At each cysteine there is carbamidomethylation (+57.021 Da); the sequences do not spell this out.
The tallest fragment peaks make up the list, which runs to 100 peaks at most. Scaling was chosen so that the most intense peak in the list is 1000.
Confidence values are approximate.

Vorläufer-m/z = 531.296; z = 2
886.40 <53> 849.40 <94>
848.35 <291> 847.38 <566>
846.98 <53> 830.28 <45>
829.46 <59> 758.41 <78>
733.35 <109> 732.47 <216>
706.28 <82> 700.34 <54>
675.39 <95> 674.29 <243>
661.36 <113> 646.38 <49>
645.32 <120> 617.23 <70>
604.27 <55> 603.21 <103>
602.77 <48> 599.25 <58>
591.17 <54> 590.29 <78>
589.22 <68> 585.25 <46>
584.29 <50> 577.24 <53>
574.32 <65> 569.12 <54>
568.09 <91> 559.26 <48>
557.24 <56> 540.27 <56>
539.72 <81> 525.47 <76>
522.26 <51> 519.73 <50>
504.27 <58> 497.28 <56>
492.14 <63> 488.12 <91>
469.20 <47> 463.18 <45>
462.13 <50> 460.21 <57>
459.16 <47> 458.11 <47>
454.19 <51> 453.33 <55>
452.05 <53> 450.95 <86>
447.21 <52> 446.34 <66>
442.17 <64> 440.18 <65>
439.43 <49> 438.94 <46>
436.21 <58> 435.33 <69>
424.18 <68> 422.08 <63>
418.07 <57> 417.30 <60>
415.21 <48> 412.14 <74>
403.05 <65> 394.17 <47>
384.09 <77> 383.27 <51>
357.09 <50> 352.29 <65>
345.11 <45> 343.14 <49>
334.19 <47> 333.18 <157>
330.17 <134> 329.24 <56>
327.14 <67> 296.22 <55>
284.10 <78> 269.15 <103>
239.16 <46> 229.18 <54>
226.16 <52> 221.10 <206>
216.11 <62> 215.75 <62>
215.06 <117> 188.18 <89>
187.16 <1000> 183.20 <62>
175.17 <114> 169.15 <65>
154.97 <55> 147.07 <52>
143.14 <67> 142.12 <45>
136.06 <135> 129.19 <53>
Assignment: TLDASQLSVK
Conf.: 0.99
Alternative assignments: nothing close
Mods: none | Formula: C45H80N12O17 | Monoisotopic mass: 1060.5764 Da | Backbone bonds with an ion: 7 of 9 | From protein: Metallophosphoesterase (Tery_4611, Q10VY9) | Organism: Trichodesmium erythraeum | Precursor neutral mass: 1060.577 Da | Stretches of unproven order: T1-L2, S8-V9
Labelled peaks:
* 147.07 = y1
* 187.16 = a2
* 215.06 = b2
* 330.17 = b3
* 333.18 = y3
* 446.34 = y4
* 488.12 = b5
* 574.32 = y5
* 599.25 = b6-NH3
* 661.36 = y6
* 732.47 = y7
* 733.35 = y7 M+1
* 847.38 = y8
* 848.35 = y8 M+1

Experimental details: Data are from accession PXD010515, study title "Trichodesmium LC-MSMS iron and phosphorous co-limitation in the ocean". The sample analysed here came from Trichodesmium erythraeum IMS101. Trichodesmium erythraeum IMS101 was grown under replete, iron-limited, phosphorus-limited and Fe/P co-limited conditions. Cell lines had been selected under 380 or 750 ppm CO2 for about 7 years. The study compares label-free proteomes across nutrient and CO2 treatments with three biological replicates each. Recorded for this sample: strain: IMS101. The proteins underwent trypsin digestion. The peptides were measured on Orbitrap Fusion. Fragment tolerance: 0.5 m/z.